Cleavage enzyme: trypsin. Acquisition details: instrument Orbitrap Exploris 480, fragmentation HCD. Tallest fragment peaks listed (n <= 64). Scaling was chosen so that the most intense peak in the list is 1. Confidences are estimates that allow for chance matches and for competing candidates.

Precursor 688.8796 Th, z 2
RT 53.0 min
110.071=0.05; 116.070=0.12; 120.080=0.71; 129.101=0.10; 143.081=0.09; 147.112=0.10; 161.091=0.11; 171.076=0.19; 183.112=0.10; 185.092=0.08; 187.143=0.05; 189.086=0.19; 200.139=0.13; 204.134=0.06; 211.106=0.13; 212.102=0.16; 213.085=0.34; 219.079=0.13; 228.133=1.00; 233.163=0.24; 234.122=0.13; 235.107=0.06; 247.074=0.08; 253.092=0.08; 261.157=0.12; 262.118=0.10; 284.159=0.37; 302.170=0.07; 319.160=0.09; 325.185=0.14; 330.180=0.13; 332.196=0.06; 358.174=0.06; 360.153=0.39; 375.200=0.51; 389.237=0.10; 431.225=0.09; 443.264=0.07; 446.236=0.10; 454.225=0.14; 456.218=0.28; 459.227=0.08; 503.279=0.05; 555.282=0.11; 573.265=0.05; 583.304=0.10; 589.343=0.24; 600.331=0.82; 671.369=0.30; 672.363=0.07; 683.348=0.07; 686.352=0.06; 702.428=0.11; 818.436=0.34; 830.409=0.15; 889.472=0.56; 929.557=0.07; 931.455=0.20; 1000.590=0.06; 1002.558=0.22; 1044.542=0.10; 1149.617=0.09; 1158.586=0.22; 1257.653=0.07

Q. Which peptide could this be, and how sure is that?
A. INFLAFAPNLEK
How sure: very high
Other possibilities: none

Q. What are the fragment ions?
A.
- b2, 228.133
- y5, 600.331
- imm. F, 120.080
- y8, 889.472
- b3, 375.200
- y7, 818.436
- y6, 671.369
- internal FL-CO, 233.163
- y9, 1002.558
- internal PN, 212.102
- internal PNLE, 454.225
- internal PNL, 325.185
- b2-NH3, 211.106
- a2, 200.139
- internal NF-CO, 234.122
- internal FL, 261.157
- internal NF, 262.118
- y1-H2O, 129.101
- y3, 389.237
- y1, 147.112
- y5-NH3, 583.304
- internal NFLA, 446.236
- y10, 1149.617
- internal FLA, 332.196
- b3-NH3, 358.174
- y4, 503.279

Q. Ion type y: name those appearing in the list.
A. y1, y3, y4, y5, y6, y7, y8, y9 and y10.